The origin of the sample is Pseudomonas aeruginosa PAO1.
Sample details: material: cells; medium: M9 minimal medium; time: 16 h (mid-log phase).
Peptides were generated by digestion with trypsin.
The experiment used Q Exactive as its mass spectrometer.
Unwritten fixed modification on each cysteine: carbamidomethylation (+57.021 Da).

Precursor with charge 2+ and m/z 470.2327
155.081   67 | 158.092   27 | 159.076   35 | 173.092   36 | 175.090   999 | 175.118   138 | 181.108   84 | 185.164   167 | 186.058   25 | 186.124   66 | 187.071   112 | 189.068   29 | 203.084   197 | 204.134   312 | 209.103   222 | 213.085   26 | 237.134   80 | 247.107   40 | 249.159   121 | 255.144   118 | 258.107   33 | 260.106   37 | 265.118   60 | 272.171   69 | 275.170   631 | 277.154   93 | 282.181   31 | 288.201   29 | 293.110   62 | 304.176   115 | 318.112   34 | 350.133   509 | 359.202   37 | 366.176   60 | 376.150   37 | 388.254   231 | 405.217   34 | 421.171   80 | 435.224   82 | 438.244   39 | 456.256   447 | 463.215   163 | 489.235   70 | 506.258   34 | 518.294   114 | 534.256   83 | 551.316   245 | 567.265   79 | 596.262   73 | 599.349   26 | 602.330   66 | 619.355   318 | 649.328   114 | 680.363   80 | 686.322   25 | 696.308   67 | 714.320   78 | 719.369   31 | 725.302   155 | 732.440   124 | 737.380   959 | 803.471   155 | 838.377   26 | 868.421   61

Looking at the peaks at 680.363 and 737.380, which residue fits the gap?
A difference of 57.017 is observed; it matches glycine (G), residue mass 57.021.

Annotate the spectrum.
int GE-CO	159.076
a2	175.090
y2-H2O	186.124
int GE	187.071
int MG	189.068
b2	203.084
y2	204.134
int YL-CO	249.159
b3	260.106
int EY-CO	265.118
y3	275.170
int YL	277.154
int EY	293.110
int MGE	318.112
int GEY	350.133
y4	388.254
int GEYL	463.215
y5	551.316
y6	680.363
y7-H2O	719.369
y7	737.380
y8	868.421

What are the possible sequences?
AMGEYLAGK - almost certain, 99%
Likely co-fragmented peptide: VHENSFLQPSPR (3+), giving y1 175.118, b2 237.134, y2 272.171, y3 359.202, b3 366.176, y4 456.256, b6 714.320